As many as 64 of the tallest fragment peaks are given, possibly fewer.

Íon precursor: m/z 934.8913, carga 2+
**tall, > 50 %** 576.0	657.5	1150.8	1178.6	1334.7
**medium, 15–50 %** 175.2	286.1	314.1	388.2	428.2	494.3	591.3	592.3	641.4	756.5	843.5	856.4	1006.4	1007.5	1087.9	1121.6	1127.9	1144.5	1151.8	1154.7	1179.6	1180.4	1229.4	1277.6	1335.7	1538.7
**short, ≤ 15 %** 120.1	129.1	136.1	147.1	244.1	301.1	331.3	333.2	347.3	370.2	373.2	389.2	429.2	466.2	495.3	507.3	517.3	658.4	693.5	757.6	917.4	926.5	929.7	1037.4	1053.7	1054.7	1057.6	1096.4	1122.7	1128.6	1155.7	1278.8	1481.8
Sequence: SDQGFGVGDYSDFFGDR, probability 0.99
Modified residues: none
Calculated mass: 1867.7649 Da
Mass error: +1.7 ppm
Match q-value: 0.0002
From protein: Uncharacterized protein (TGME49_240510, S8GFU2)
Protein positions: 1098-1114
Order taken from the database: S1-Q3, G15-R17
What each peak is:
y10: 1178.6
y12: 1334.7
y10+i: 1179.6
y8: 1006.4
y4: 494.3
y12+i: 1335.7
y6: 756.5
y5: 641.4
y1 or a2: 175.2
y7: 843.5
y11: 1277.6
b4: 388.2
b3-NH3: 314.1
b6: 592.3
y9: 1121.6
y8+i: 1007.5
y14: 1538.7
y11+i: 1278.8
y13: 1481.8
b3: 331.3
y3: 347.3
b11-NH3: 1096.4
imm(F): 120.1
imm(Y): 136.1
a5: 507.3
b4-H2O: 370.2
b5-H2O: 517.3
y4+i: 495.3
y9+i: 1122.7
y6+i: 757.6

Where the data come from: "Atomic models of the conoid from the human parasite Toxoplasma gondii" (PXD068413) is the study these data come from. This one is from Toxoplasma gondii. Proteolysis: trypsin. Measurements were performed with Orbitrap Eclipse as the instrument. MS2 resolution: low (0.5 m/z tolerance).